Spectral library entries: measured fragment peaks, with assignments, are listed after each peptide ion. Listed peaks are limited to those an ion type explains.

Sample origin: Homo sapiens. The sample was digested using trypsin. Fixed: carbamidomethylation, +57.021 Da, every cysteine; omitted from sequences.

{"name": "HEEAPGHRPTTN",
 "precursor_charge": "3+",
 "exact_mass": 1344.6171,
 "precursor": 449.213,
 "mz": [133.061,234.107,239.114,249.099,267.109,396.149,432.214,443.542,467.186,556.765,621.256,782.392,879.439],
 "intensity": [93.1,18.3,28.2,16.3,43.8,23.9,21.3,38.4,62.7,19.6,21.3,22.2,100.0],
 "assignment": ["y1","y2","a2","b2-H2O","b2","b3","y4","precursor-NH3+++","b4","b10++","b6","y7","y8"]}
Estimated probability: 99%

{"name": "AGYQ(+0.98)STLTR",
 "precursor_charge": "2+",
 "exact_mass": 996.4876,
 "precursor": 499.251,
 "mz": [129.066,136.076,175.119,490.304,577.331,688.364,706.375,926.460],
 "intensity": [6.6,92.6,20.3,7.9,50.0,17.0,100.0,12.4],
 "assignment": ["b2","immonium Y","y1","y4","y5","y6-H2O","y6","y8"]}
Estimated probability: 99%

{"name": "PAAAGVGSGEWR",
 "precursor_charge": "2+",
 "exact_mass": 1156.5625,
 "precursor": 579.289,
 "mz": [141.102,143.082,169.097,175.120,240.135,311.171,361.199,368.193,634.299,691.314,790.389,847.408,918.444,989.481,1060.519],
 "intensity": [55.7,8.7,67.4,23.5,54.5,15.9,17.5,15.4,8.4,63.4,16.5,82.8,81.6,100.0,55.5],
 "assignment": ["a2","int AA","b2","y1","b3","b4","y2","b5","y5","y6","y7","y8","y9","y10","y11"]}
Estimated probability: 99%